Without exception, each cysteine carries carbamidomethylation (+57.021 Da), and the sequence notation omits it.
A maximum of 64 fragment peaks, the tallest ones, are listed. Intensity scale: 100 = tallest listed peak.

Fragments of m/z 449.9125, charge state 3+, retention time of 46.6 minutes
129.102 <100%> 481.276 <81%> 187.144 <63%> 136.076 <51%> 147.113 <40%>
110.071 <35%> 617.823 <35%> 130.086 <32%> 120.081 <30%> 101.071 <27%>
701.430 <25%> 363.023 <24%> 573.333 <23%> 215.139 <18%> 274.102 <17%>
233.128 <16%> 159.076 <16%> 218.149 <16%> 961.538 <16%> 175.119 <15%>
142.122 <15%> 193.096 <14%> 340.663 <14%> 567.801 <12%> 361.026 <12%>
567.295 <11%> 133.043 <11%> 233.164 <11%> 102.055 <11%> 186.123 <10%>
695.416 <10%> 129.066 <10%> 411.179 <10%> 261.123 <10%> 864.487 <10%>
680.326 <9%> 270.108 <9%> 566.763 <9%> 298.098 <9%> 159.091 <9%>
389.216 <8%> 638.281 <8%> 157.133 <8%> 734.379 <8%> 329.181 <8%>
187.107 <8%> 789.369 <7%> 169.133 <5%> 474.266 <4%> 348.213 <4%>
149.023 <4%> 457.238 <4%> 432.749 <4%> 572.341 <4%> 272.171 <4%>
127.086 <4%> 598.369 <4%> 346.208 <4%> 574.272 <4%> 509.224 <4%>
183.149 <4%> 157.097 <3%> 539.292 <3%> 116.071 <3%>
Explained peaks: 147.113 [y1], 218.149 [y2], 346.208 [y3], 474.266 [y4], 573.333 [y5], 701.430 [y6], 864.487 [y7], 432.749 [y7^2], 961.538 [y8], 481.276 [y8^2], 567.295 [y10^2], 617.823 [y11^2], 215.139 [b2], 129.102 [y1-18], 130.086 [y1-17], 329.181 [y3-17], 457.238 [y4-17], 187.144 [a2], 159.076 [internal-TG], 233.128 [internal-PY-28], 261.123 [internal-PY], 270.108 [internal-GDP], 274.102 [internal-TGD], 389.216 [internal-PYK], 101.071 [Q immonium], 136.076 [Y immonium], 567.801 [y10^2 M+1]
Ranked matches:
1. ITGDPYKVQQAK [99%]
Calculated mass: 1346.7194 Da | Intensity explained: 65% | Cleavages seen: 10 of 11 | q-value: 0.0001 | Precursor neutral mass: 1346.716 Da | Residues whose order the peaks leave open: G3-D4

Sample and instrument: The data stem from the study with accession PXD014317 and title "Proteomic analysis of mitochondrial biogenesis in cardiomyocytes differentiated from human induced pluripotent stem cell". The study covers Homo sapiens and Mus musculus. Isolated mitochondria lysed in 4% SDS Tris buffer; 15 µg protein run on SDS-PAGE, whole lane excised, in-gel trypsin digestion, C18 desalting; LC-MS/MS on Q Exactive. The peptides come from proteins digested with trypsin. Mass spectrometer: Q Exactive.